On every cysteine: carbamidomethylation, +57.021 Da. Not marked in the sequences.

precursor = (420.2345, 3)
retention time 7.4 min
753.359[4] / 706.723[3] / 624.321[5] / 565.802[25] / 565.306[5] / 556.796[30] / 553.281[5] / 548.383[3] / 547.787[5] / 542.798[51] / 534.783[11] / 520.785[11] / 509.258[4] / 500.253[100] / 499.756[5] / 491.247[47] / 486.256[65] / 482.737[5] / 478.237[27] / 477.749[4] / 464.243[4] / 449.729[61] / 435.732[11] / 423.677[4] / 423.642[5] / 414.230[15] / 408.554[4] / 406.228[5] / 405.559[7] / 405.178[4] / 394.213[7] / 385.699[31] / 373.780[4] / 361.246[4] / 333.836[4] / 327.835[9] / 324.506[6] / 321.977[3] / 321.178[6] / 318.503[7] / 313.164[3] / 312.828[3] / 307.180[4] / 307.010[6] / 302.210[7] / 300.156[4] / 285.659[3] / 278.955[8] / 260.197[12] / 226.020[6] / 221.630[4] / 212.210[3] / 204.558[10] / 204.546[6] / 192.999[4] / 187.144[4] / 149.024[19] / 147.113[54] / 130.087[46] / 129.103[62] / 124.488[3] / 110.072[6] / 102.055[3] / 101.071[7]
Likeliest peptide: RREQAEQTLK (99%)
Modified residues: none
Chemical formula: C51H91N19O18
Monoisotopic mass: 1257.6789 Da
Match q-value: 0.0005
Protein match: Dachshund homolog 1 (DACH1, Q9UI36)
Order not fixed by the main ion series: R1-E3
Ion assignments: 101.071 -> imm(Q); 102.055 -> imm(E); 129.103 -> y1-H2O; 130.087 -> y1-NH3; 147.113 -> y1; 221.630 -> b3^2+; 260.197 -> y2; 285.659 -> b4^2+; 321.178 -> b5^2+; 361.246 -> y3; 385.699 -> b6^2+; 414.230 -> prec-H2O^3+; 449.729 -> b7^2+; 491.247 -> b8-H2O^2+; 500.253 -> b8^2+; 547.787 -> b9-H2O^2+; 553.281 -> b4-NH3; 556.796 -> b9^2+; 624.321 -> b5-NH3; 753.359 -> b6-NH3

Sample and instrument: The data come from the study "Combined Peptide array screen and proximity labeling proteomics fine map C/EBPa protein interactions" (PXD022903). The sample derives from Homo sapiens. Sample details: strain: NB4; material: cells; extract: neutravidin pulldown of biotinylated proteins; method: BioID, label-free DDA, Q Exactive HF-X. The digesting enzyme was trypsin. Peptide fragmentation: HCD.